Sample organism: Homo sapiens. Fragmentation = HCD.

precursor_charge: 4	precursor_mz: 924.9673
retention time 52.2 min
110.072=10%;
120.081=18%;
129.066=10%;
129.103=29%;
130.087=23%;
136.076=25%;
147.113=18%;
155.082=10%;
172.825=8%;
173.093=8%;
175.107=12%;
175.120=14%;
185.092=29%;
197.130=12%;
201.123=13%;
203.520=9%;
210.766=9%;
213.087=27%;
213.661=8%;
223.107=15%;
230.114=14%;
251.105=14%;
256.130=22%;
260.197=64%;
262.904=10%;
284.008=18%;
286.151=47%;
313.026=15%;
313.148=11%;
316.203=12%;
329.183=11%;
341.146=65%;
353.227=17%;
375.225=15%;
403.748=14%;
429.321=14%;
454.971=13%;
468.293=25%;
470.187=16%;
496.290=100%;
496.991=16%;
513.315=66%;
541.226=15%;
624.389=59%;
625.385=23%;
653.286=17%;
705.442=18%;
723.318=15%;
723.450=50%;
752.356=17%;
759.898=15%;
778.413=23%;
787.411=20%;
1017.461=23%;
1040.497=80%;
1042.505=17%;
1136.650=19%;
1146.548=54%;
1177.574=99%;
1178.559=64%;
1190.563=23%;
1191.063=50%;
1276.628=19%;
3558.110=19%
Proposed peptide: REPLKVTTAASYSPDQEASFLQVHDFFQQDLK at M+1
How sure: 90%
PTMs: none
Elemental formula: C166H251N43O53
Protein match: Voltage-dependent calcium channel gamma-4 subunit (CACNG4, Q9UBN1)
Protein positions: 281-312
Observed mass: 3695.840 Da (M+1 peak)
Order not shown by the fragments: R1-E2, P3-L4, T7-S13, P14-Q22, D25-F26, F27-Q29
Peaks accounted for: 110.072: immonium H | 120.081: immonium F | 129.103: y1-H2O | 130.087: y1-NH3 | 136.076: immonium Y | 147.113: y1 | 155.082: internal TA-H2O | 173.093: internal TA | 185.092: internal SP | 201.123: internal VT | 213.087: internal PD | 223.107: internal SY-CO | 230.114: internal AAS | 251.105: internal SY | 260.197: y2 | 286.151: b2 | 341.146: internal PDQ | 353.227: b6-H2O²⁺ | 375.225: y3 | 403.748: b7-H2O²⁺ | 468.293: a4 | 470.187: internal PDQE | 496.290: b4 | 541.226: internal PDQEA | 624.389: b5 | 705.442: b6-H2O | 723.450: b6 | 778.413: y6 | 1040.497: y8 | 1136.650: b11-H2O | 1146.548: y19²⁺ | 1177.574: y9 | 1276.628: y10